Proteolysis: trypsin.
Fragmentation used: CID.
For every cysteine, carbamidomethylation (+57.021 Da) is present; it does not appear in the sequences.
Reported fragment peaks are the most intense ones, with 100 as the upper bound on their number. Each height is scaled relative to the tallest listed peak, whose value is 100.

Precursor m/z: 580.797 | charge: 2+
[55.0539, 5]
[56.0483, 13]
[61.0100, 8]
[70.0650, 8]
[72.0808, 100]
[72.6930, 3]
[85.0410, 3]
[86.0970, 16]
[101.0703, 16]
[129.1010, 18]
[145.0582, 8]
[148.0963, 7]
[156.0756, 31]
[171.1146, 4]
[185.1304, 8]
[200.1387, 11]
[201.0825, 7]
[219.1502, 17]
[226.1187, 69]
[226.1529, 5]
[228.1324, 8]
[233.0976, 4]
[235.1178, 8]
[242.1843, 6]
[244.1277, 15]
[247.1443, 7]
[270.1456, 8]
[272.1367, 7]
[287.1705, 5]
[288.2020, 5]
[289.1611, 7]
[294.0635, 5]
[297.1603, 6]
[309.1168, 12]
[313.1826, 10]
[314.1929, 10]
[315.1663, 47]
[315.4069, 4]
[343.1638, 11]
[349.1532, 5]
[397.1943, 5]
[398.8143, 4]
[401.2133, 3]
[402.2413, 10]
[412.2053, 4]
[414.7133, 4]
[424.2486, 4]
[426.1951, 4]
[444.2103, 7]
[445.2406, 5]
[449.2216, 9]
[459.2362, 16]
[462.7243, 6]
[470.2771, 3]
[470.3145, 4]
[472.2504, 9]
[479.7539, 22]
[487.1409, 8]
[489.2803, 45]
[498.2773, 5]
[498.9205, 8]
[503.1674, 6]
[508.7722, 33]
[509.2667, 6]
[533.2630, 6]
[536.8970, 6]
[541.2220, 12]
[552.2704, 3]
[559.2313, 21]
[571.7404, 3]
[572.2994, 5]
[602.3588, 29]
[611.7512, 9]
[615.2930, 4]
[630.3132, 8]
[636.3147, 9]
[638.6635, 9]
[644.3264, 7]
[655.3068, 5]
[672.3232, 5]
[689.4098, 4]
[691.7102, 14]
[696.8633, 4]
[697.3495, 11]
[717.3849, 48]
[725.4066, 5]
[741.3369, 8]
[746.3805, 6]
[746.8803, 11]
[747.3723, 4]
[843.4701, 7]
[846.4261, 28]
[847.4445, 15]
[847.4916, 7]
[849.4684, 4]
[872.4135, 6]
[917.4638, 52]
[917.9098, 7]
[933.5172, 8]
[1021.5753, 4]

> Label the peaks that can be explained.
289.1611 y2; 402.2413 y3; 489.2803 y4; 602.3588 y5; 717.3849 y6; 846.4261 y7; 917.4638 y8; 459.2362 y8^2+; 508.7722 y9^2+; 145.0582 b2; 244.1277 b3; 315.1663 b4; 444.2103 b5; 559.2313 b6; 672.3232 b7; 272.1367 y2-17; 472.2504 y4-17; 414.7133 y7-18^2+; 226.1187 b3-18; 297.1603 b4-18; 426.1951 b5-18; 541.2220 b6-18; 741.3369 b8-18; 287.1705 a4; 644.3264 a7; 200.1387 int. IN-28; 228.1324 int. IN; 72.0808 Imm-V; 86.0970 Imm-L/I

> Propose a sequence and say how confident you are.
#1 GSVAEDISINR	99%

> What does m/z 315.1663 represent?
The peak at m/z 315.1663 is the ion b4, which here means the first 4 residues (GSVA), charge 1+.

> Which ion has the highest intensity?
Peak m/z 72.0808 -> Imm-V: the immonium ion of valine.